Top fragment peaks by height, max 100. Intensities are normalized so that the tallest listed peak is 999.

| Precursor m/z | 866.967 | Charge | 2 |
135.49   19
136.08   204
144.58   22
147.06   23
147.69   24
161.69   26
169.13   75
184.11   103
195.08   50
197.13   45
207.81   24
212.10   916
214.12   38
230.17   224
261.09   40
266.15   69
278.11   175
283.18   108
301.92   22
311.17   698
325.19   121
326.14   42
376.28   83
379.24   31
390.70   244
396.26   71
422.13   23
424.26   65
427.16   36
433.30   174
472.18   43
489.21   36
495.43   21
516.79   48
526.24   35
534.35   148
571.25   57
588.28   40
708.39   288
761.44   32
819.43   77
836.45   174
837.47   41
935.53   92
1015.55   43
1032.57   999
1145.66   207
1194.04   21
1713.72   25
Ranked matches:
1. YNPNVLPVQC[Propionamide]TGK[TMT6plex], near certain, 99%
PTMs: propionamide on C10 and a TMT 6/10/11-plex tag on K13 | Intensity explained: 84% | Backbone bonds with an ion: 10 of 12 | Protein: Sodium/potassium-transporting ATPase subunit beta-1 (Atp1b1, P14094) | Species: Mus musculus | Neutral mass: 1731.919 Da
Peak annotations:
Imm-Y	136.08
PV-CO internal	169.13
NP-CO internal	184.11
PV internal	197.13
NP internal	212.10
NV internal	214.12
cleaved tag	230.17
b2-NH3	261.09
b2	278.11
PNV internal	311.17
PVQ internal	325.19
NPN internal	326.14
y1	376.28
PNVL internal	424.26
y2	433.30
b4-NH3	472.18
b4	489.21
y7++	516.79
y3	534.35
b5-NH3	571.25
b5	588.28
y4	708.39
y5-NH3	819.43
y5	836.45
y6	935.53
y7-NH3	1015.55
y7	1032.57
y8	1145.66

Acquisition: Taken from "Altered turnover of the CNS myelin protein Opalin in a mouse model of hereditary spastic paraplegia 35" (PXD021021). Taxonomy: Mus musculus. Sample details: material: brain myelin; mixed conditions: wild type and FA2H knockout at 6, 13 and 17 months. Cleaved with trypsin. The spectra were recorded on LTQ Orbitrap Velos. Fragment m/z values are singly charged equivalents where a charge could be assigned, and as recorded otherwise.